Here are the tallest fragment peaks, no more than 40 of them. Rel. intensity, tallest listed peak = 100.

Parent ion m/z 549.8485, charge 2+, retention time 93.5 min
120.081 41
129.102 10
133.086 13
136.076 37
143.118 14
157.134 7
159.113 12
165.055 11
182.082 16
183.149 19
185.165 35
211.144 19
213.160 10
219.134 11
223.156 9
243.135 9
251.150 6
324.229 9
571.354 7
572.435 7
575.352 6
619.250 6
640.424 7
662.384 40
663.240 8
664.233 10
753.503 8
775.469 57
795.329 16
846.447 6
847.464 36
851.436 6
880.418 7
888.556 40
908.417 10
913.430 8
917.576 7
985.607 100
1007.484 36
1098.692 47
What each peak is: y2 +SL at 219.134 | y5 +TRV at 575.352 | y6 +S at 662.384 | y7 +I at 775.469 | y8 +L at 888.556 | y9 +P at 985.607 | b2 +IP at 211.144 | b3 +L at 324.229 | a2 at 183.149 | precursor at 1098.692
Top candidate: IPLISTRVSL, probability 0.99
Modifications: none
Elemental formula: C50H91N13O14
Matched intensity: 45%
Cleavages seen: 6 of 9
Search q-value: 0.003
Taxon: Homo sapiens
Precursor neutral mass: 1097.682 Da
Residues whose order the peaks leave open: T6-V8, S9-L10

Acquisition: Species: Homo sapiens. Sample conditions: material: primary tumor tissue (colon); clinical group: colorectal adenocarcinoma; extract: HLA class I peptides (W6/32 immunoprecipitation). Protease: none. Spectra from Orbitrap Ascend.